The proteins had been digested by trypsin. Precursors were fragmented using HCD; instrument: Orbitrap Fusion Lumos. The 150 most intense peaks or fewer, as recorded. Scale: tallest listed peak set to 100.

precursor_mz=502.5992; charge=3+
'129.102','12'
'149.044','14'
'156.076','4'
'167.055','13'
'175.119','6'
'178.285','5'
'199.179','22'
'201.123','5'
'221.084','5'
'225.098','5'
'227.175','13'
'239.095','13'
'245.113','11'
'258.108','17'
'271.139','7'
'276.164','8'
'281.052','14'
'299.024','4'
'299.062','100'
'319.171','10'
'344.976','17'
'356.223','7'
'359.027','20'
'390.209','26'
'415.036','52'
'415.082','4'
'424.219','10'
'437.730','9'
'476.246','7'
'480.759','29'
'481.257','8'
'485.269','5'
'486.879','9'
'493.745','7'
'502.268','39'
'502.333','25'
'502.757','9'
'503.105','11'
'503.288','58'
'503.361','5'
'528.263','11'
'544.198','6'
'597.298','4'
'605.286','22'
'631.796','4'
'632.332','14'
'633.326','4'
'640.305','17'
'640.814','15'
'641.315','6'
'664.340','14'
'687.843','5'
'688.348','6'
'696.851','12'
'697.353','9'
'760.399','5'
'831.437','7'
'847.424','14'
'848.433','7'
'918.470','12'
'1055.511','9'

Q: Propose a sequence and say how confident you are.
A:
1) LLSHHSAQELAGSR - 99%

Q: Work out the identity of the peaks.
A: 175.12 -> y1, 319.17 -> y3, 390.21 -> y4, 632.33 -> y6, 760.40 -> y7, 831.44 -> y8, 918.47 -> y9, 1055.51 -> y10, 528.26 -> y10^2, 640.31 -> y12^2, 696.85 -> y13^2, 227.18 -> b2, 437.73 -> b8^2, 631.80 -> y12-NH3^2, 687.84 -> y13-H2O^2, 688.35 -> y13-NH3^2, 493.75 -> b9-NH3^2, 199.18 -> a2, 697.35 -> y13^2+i

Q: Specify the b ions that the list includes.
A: b2 and b8.